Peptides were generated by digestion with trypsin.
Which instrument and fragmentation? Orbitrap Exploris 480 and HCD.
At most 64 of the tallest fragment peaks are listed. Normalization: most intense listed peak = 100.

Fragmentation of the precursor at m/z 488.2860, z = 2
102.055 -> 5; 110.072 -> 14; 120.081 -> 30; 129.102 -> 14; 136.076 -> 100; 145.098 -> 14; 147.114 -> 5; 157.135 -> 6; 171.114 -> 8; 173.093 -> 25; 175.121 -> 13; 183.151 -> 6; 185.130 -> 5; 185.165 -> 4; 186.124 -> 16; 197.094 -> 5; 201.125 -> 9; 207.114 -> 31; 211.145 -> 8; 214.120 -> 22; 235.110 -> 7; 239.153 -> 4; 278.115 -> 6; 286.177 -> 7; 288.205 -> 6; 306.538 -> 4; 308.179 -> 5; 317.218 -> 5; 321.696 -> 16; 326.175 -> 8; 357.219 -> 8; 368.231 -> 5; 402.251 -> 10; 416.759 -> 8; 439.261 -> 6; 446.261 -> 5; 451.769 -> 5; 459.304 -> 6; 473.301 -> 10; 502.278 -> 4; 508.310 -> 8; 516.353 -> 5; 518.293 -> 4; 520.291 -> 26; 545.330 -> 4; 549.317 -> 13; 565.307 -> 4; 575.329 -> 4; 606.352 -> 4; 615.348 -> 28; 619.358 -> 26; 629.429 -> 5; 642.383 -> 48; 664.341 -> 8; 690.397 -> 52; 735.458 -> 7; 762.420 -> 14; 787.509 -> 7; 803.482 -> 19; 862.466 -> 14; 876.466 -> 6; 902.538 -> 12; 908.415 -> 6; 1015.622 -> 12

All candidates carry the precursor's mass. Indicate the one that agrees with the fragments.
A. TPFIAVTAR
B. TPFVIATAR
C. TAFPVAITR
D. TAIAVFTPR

Answer: D
Compare the matched b and y ions: 1 for A, 1 for B, 3 for C and 8 for D.

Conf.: secure
Marked peaks: 690.397 y6 | 120.081 imm(F) | 619.358 y5 | 520.291 y4 | 173.093 b2 | 803.482 y7 | 145.098 a2 | 175.121 y1 | 402.251 y7²⁺ | 357.219 b4 | 286.177 b3 | 502.278 y4-H2O
Probably mixed in: HKVEKLPIVDEDFNLR/4 at m/z 488.77, with 288.205 y2 | 549.317 y4 | 664.341 y5 | 735.458 b6 | 908.415 y7